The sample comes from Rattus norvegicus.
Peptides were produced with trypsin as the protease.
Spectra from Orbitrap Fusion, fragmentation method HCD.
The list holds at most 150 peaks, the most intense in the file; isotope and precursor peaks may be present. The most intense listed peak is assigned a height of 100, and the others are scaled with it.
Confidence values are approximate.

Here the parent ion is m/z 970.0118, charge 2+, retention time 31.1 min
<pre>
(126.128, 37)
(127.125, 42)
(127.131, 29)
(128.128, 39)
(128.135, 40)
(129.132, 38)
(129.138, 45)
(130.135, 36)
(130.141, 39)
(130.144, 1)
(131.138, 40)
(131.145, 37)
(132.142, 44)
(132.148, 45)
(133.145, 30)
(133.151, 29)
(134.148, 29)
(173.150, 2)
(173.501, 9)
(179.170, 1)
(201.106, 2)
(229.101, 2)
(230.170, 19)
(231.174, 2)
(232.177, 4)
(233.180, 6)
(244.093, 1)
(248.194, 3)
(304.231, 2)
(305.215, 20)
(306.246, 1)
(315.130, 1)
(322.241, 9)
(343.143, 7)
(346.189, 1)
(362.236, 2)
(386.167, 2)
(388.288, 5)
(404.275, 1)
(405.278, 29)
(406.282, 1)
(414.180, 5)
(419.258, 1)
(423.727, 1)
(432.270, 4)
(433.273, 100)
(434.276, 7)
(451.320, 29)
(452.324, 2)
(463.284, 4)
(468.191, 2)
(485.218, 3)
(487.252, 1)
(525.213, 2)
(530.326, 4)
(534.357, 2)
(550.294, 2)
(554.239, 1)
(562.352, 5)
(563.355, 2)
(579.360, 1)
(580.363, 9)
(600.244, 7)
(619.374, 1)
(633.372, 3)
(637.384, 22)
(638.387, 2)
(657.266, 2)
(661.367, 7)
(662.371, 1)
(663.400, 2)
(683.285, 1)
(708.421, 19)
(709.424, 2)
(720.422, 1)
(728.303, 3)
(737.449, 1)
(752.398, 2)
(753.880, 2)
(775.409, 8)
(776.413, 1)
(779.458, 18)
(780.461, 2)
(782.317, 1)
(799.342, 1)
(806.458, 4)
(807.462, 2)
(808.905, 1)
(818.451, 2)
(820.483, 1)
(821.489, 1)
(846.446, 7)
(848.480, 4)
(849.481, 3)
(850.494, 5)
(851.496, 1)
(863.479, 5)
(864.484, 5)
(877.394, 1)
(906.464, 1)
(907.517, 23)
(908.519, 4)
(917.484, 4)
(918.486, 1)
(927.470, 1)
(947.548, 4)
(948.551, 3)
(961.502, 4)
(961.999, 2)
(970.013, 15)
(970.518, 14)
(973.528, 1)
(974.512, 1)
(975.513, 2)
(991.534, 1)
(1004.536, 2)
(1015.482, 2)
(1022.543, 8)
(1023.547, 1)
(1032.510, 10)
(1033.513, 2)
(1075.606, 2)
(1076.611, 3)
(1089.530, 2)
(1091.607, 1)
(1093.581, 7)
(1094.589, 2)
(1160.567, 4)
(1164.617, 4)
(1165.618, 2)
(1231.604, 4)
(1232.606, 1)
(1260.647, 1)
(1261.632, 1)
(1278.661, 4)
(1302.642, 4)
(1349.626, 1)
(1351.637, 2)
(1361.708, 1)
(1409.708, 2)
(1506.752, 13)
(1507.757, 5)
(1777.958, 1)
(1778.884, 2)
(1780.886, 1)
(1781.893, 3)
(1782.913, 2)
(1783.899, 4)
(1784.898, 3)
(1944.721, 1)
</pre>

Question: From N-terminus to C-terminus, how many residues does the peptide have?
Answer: Peptide length = 14 residues.

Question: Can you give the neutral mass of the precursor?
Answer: 1938.009 Da, calculated as (m/z − 1.00728) × 2.

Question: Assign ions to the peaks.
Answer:
| m/z | ion |
|---|---|
| 126.128 | reporter |
| 127.125 | reporter |
| 127.131 | reporter |
| 128.128 | reporter |
| 128.135 | reporter |
| 129.132 | reporter |
| 129.138 | reporter |
| 130.135 | reporter |
| 130.141 | reporter |
| 130.144 | reporter |
| 131.138 | reporter |
| 131.145 | reporter |
| 132.142 | reporter |
| 132.148 | reporter |
| 133.145 | reporter |
| 133.151 | reporter |
| 134.148 | reporter |
| 201.106 | internal PM-CO |
| 229.101 | internal PM |
| 244.093 | internal ADG |
| 305.215 | intact tag |
| 315.130 | internal AADG |
| 343.143 | internal PMN |
| 405.278 | a1 |
| 406.282 | a1 isotope |
| 414.180 | internal PMNA |
| 433.273 | b1 |
| 434.276 | b1 isotope |
| 451.320 | y1 |
| 452.324 | y1 isotope |
| 485.218 | internal PMNAA |
| 530.326 | b2 |
| 562.352 | y2-H2O |
| 563.355 | y2-H2O isotope |
| 580.363 | y2 |
| 600.244 | internal PMNAAD |
| 619.374 | y3-H2O |
| 633.372 | a3 |
| 637.384 | y3 |
| 638.387 | y3 isotope |
| 661.367 | b3 |
| 662.371 | b3 isotope |
| 708.421 | y4 |
| 709.424 | y4 isotope |
| 753.880 | y13^2+ |
| 775.409 | b4 |
| 776.413 | b4 isotope |
| 779.458 | y5 |
| 780.461 | y5 isotope |
| 818.451 | a5 |
| 846.446 | b5 |
| 850.494 | y6 |
| 851.496 | y6 isotope |
| 907.517 | y7 |
| 908.519 | y7 isotope |
| 917.484 | b6 |
| 918.486 | b6 isotope |
| 961.502 | precursor-NH3^2+ |
| 961.999 | precursor-NH3^2+ isotope |
| 970.013 | precursor^2+ |
| 970.518 | precursor^2+ isotope |
| 1004.536 | y8-H2O |
| 1015.482 | b7-NH3 |
| 1022.543 | y8 |
| 1023.547 | y8 isotope |
| 1032.510 | b7 |
| 1033.513 | b7 isotope |
| 1089.530 | b8 |
| 1093.581 | y9 |
| 1094.589 | y9 isotope |
| 1160.567 | b9 |
| 1164.617 | y10 |
| 1165.618 | y10 isotope |
| 1231.604 | b10 |
| 1232.606 | b10 isotope |
| 1260.647 | y11-H2O |
| 1261.632 | y11-NH3 |
| 1278.661 | y11 |
| 1302.642 | b11 |
| 1409.708 | y12 |
| 1506.752 | y13 |
| 1507.757 | y13 isotope |

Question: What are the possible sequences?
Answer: [TMTpro]-QPMNAADGAAAGEK[TMTpro]
Reliability: high

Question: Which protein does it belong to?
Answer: Amino acid transporter heavy chain SLC3A2 (Slc3a2, Q794F9), residues 22 to 35.

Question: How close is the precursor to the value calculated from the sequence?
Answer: The calculated m/z equals 970.0136; accordingly, the error equals -1.8 ppm.